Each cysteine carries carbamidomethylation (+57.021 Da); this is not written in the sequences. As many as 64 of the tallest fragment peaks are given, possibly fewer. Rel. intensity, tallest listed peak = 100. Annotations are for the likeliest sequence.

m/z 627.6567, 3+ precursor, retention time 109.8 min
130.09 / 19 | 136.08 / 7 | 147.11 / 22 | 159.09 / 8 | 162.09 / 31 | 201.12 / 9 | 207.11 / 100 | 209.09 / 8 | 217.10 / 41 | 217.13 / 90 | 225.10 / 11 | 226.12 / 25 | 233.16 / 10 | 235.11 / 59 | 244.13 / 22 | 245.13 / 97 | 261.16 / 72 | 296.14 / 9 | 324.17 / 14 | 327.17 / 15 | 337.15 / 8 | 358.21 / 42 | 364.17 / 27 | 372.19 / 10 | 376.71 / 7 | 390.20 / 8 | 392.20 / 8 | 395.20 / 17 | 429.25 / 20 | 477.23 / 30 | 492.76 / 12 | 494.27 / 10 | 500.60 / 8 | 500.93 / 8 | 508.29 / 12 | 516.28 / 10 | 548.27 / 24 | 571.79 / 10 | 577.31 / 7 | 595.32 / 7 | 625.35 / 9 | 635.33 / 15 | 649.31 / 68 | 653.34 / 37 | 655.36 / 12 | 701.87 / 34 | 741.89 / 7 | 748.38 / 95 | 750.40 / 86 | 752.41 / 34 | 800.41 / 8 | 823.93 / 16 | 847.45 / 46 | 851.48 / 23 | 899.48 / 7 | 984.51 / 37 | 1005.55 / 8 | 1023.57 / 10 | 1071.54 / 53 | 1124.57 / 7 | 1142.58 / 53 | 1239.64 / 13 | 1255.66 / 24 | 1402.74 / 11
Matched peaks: [(147.11, "y(1)"), (261.16, "y(2)"), (390.20, "y(3)"), (477.23, "y(4)"), (548.27, "y(5)"), (649.31, "y(6)"), (748.38, "y(7)"), (847.45, "y(8)"), (984.51, "y(9)"), (492.76, "y(9)²⁺"), (1071.54, "y(10)"), (1142.58, "y(11)"), (571.79, "y(11)²⁺"), (1255.66, "y(12)"), (1402.74, "y(13)"), (701.87, "y(13)²⁺"), (750.40, "y(14)²⁺"), (500.60, "y(14)³⁺"), (823.93, "y(15)²⁺"), (235.11, "b(2)"), (130.09, "y(1)-NH3"), (244.13, "y(2)-NH3"), (372.19, "y(3)-H2O"), (1124.57, "y(11)-H2O"), (741.89, "y(14)-NH3²⁺"), (217.10, "b(2)-H2O"), (364.17, "b(3)-H2O"), (207.11, "a(2)"), (201.12, "VT internal"), (217.13, "FP-CO internal"), (225.10, "SH internal"), (245.13, "FP internal"), (296.14, "ASH internal"), (324.17, "SHV internal"), (358.21, "PFL internal"), (392.20, "FPF internal"), (395.20, "ASHV internal"), (429.25, "PFLA internal"), (516.28, "PFLAS internal"), (653.34, "PFLASH internal"), (500.93, "y(14)³⁺ 13C")]
Assignment: FSFPFLASHVVTASENK
Certainty: high
Mods: none; Chemical formula: C88H129N21O25; Calculated mass: 1879.9468 Da; Matched intensity: 82%; Cleavages seen: 15 of 16; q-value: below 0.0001

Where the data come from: The biological source of the sample is Dicentrarchus labrax. Sample details: material: liver; time: 85 days of feeding. Protease used: trypsin. The mass spectrometer used for acquisition was Q Exactive.